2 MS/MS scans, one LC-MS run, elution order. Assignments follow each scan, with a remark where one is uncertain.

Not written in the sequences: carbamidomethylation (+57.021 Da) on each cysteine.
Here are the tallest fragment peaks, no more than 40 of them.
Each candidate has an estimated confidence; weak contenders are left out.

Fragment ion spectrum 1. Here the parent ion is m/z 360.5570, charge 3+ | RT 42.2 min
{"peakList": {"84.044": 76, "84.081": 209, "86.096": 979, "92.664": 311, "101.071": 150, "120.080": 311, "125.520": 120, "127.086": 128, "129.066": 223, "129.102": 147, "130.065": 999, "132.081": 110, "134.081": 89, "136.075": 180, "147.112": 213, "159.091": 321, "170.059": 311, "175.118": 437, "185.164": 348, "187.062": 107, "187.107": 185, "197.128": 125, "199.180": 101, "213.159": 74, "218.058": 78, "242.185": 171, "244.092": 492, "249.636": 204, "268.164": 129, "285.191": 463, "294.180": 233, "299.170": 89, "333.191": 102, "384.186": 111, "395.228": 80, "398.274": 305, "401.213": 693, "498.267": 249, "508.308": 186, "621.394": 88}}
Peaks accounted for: 175.118 (y1), 401.213 (y3), 498.267 (y4), 249.636 (y4++), 285.191 (b2), 398.274 (b3), 384.186 (y3-NH3), 268.164 (b2-NH3), 84.044 (imm(E-H2O)), 86.096 (imm(L/I))
Peptide: IK[Carbamyl]IIAPPER
Conf.: 80%
Runners-up: [Carbamyl]-IKIIAPPER 5%
Too few site-determining ions to place the modification firmly.

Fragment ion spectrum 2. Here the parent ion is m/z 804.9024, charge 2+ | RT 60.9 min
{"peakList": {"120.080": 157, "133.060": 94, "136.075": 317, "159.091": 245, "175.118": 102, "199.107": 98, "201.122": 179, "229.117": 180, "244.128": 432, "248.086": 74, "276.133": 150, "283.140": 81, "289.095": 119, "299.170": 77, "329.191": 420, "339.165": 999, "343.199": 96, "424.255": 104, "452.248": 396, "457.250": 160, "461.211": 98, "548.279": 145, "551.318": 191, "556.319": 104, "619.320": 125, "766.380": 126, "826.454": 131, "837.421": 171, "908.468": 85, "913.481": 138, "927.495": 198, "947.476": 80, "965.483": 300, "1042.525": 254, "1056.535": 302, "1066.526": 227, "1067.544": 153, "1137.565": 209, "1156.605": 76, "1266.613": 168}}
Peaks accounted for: 133.060 (y1), 343.199 (b3), 1137.565 (b10), 1266.613 (b11), 120.080 (imm(F)), 136.075 (imm(Y))
Peptide: LTQAQIFDYGEIPN
Conf.: 25%

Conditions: The sample was taken from Homo sapiens. Sample details: material: saliva. The enzyme used for digestion was trypsin. Note that the data were acquired on Q Exactive with HCD fragmentation.